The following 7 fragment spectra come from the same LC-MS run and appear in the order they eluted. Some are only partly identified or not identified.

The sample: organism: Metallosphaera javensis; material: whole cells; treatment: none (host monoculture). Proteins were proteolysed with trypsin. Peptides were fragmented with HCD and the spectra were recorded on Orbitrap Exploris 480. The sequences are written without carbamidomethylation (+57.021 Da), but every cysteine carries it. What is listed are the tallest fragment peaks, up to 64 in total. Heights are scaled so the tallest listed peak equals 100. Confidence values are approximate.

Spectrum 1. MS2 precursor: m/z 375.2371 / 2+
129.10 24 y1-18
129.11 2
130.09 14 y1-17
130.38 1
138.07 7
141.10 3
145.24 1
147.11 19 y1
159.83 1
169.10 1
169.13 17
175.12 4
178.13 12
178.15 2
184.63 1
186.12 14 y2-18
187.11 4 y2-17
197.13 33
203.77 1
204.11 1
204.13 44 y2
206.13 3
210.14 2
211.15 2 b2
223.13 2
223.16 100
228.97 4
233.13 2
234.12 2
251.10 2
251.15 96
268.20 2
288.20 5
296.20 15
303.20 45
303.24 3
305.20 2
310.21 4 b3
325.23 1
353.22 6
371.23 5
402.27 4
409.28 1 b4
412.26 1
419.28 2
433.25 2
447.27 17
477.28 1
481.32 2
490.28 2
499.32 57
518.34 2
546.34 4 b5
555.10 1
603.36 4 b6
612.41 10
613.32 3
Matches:
- IPVVHGK (prob. 95%)
Modified residues: none
Formula: C35H60N10O8
Theoretical neutral mass: 748.4596 Da
Bond coverage: 5 of 6

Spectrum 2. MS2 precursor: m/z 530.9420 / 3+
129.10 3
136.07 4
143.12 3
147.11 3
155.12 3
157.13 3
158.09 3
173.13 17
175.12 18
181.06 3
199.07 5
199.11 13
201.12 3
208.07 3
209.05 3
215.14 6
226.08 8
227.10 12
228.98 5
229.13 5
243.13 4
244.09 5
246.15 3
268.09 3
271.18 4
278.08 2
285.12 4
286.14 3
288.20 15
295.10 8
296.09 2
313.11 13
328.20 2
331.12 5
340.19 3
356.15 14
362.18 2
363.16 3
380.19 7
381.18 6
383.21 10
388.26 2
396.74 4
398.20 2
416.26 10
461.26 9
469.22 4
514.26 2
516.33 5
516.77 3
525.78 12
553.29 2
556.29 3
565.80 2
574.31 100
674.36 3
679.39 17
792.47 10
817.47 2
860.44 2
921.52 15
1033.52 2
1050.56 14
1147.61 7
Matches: no confident match

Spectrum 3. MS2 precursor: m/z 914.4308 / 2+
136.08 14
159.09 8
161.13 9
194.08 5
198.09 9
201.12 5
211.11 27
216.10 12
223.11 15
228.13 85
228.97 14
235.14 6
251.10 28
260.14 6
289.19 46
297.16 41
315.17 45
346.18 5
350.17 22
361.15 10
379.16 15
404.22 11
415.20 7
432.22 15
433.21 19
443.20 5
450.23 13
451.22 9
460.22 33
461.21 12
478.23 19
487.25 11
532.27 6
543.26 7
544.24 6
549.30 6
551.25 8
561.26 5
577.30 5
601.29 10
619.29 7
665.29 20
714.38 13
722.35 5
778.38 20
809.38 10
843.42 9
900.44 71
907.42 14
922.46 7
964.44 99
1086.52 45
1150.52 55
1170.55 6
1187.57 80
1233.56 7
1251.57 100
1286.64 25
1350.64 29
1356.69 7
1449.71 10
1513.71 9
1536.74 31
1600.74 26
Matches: unknown

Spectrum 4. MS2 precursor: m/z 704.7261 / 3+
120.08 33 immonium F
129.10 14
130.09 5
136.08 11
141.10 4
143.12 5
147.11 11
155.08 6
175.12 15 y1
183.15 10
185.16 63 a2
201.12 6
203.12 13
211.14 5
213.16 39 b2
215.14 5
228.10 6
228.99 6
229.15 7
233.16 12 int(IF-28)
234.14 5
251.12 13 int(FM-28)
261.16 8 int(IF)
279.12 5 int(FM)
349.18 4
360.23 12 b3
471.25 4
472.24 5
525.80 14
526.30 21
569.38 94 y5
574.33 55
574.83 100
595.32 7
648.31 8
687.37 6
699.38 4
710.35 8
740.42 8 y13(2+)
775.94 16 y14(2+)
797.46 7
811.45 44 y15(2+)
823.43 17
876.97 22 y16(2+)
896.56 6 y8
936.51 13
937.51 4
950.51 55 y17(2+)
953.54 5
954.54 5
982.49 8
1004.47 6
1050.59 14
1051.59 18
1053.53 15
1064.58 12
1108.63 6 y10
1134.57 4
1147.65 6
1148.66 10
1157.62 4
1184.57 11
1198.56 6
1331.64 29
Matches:
- VIFMAATNRPDIVDPALIR (prob. 99%)
Modified residues: none
Formula: C95H158N26O26S
Theoretical neutral mass: 2111.1561 Da
Bond coverage: 9 of 18

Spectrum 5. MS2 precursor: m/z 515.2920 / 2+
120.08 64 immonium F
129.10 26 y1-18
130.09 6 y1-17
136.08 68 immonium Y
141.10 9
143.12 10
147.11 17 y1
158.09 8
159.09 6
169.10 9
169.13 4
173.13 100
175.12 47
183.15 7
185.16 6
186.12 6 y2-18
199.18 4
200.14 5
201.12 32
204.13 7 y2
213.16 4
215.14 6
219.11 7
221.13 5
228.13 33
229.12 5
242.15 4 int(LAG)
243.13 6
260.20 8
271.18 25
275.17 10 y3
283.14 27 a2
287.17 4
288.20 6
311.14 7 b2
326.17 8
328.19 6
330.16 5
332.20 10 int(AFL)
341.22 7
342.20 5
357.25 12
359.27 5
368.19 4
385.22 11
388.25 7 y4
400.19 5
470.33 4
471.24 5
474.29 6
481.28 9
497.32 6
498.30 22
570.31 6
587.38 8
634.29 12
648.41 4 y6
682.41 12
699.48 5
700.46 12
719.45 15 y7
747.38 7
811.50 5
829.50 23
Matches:
- YFAFLLAGK (prob. 90%)
Modified residues: none
Formula: C53H76N10O11
Theoretical neutral mass: 1028.5695 Da
Bond coverage: 6 of 8

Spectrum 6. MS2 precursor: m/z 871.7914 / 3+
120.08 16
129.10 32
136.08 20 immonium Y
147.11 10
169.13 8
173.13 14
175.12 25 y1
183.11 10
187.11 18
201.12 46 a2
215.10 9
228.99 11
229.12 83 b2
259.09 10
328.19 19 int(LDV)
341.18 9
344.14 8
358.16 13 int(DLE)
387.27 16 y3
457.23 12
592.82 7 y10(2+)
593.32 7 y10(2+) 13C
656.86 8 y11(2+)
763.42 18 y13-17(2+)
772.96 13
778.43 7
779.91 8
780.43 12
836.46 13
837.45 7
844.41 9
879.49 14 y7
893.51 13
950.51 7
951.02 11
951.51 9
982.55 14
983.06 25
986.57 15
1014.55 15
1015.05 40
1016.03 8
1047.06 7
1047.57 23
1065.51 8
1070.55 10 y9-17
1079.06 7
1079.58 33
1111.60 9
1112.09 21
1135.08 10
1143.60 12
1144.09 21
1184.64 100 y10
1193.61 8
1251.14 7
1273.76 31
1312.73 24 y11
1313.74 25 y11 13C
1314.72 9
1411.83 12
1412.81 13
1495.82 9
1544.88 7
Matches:
- LDLEEGADILMVKPAHTYLDVIR picked at isotope +2 (prob. 75%)
- LDIEEGADILMVKPAHTYLDVIR picked at isotope +2 (prob. 15%)
Leucine and isoleucine cannot be told apart here.

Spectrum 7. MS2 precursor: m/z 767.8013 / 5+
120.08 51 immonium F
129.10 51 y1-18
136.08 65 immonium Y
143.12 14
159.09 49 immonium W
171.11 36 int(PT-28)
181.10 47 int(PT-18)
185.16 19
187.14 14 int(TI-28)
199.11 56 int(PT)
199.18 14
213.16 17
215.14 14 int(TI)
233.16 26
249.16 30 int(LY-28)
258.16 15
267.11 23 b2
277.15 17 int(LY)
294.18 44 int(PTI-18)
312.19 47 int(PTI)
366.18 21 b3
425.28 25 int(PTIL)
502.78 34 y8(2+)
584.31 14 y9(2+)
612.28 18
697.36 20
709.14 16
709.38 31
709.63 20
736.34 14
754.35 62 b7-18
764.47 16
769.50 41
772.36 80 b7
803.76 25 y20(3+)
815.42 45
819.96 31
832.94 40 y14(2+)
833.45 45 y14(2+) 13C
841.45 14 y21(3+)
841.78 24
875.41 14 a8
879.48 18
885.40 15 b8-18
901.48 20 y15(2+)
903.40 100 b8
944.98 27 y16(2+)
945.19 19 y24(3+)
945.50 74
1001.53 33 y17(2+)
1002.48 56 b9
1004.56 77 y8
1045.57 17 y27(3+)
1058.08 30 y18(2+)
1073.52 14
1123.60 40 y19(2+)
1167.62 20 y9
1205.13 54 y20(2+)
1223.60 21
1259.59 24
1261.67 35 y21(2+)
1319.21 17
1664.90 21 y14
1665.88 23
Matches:
- EHVTFSAMVPTILYMILSHPNASKYPEVFK[Methyl]GWK (prob. 60%)
- EHVTFSAMVPTILYMILSHPNASKYPE[Methyl]VFKGWK (prob. 20%)
The peaks do not settle the modification site.